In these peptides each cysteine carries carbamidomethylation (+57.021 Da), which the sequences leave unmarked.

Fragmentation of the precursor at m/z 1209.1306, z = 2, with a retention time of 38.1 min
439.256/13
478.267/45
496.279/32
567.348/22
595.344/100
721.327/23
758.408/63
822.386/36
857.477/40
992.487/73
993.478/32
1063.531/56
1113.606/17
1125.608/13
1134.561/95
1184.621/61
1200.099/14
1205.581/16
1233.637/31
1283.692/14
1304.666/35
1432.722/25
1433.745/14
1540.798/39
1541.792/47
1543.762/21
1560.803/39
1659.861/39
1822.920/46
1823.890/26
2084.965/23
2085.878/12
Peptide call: (-17.03)-QILTGVYVQQAVAAGLTSGEATEK [confident, 99%]
Modifications: cyclisation to pyroglutamate on the N-terminus
Formula: C106H173N27O37
Precursor mass error: -0.8 ppm
Bonds covered: 13 of 23
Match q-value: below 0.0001
Organism: Myxococcus xanthus
Neutral mass: 2416.247 Da
Ion assignments: 439.256 [b_4]; 478.267 [b_5-18]; 496.279 [b_5]; 567.348 [a_6]; 595.344 [b_6]; 721.327 [y_7]; 758.408 [b_7]; 822.386 [y_8]; 857.477 [b_8]; 992.487 [y_10]; 1063.531 [y_11]; 1113.606 [b_10]; 1134.561 [y_12]; 1184.621 [b_11]; 1233.637 [y_13]; 1283.692 [b_12]; 1304.666 [y_14]; 1432.722 [y_15]; 1543.762 [y_16-17]; 1560.803 [y_16]; 1659.861 [y_17]; 1822.920 [y_18]

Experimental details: organism=Myxococcus xanthus. The protein sample was treated with trypsin for digestion. Instrument and fragmentation method: Orbitrap Exploris 480, HCD.